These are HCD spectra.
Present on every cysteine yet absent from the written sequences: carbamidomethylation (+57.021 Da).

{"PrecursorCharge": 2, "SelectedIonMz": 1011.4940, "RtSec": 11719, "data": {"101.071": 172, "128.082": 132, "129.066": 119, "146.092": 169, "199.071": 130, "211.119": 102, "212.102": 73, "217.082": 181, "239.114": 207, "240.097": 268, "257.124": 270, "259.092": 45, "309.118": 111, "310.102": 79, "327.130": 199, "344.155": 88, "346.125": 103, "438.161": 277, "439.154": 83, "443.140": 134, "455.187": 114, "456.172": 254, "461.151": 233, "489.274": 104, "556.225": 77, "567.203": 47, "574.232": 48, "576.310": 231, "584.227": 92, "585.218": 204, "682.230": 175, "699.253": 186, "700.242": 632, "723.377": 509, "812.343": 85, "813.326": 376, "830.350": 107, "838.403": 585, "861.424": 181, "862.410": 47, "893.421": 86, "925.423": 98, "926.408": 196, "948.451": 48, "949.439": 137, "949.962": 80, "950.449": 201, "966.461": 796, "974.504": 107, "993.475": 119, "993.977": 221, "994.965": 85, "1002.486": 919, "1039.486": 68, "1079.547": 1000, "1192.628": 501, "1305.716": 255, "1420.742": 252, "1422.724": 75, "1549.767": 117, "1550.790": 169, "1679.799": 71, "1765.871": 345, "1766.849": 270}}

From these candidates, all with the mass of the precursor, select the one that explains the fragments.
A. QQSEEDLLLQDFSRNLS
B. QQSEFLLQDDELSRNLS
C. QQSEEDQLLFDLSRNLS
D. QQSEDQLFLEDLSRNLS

A, that is, QQSEEDLLLQDFSRNLS.

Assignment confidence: confident
Explained peaks:
m/z 489.274: y4
m/z 576.310: y5
m/z 723.377: y6
m/z 838.403: y7
m/z 966.461: y8
m/z 1079.547: y9
m/z 1192.628: y10
m/z 1305.716: y11
m/z 1420.742: y12
m/z 1549.767: y13
m/z 1765.871: y15
m/z 257.124: b2
m/z 344.155: b3
m/z 830.350: b7
m/z 948.451: y8-H2O
m/z 949.439: y8-NH3
m/z 239.114: b2-H2O
m/z 240.097: b2-NH3
m/z 327.130: b3-NH3
m/z 455.187: b4-H2O
m/z 456.172: b4-NH3
m/z 584.227: b5-H2O
m/z 585.218: b5-NH3
m/z 699.253: b6-H2O
m/z 700.242: b6-NH3
m/z 812.343: b7-H2O
m/z 813.326: b7-NH3
m/z 925.423: b8-H2O
m/z 926.408: b8-NH3
m/z 1039.486: b9-NH3
m/z 893.421: b15-H2O++
m/z 949.962: b16-H2O++
m/z 950.449: b16-NH3++
m/z 101.071: a1
m/z 1002.486: prec-H2O++
m/z 199.071: int. SE-H2O
m/z 217.082: int. SE
m/z 259.092: int. EE
m/z 346.125: int. SEE
m/z 461.151: int. SEED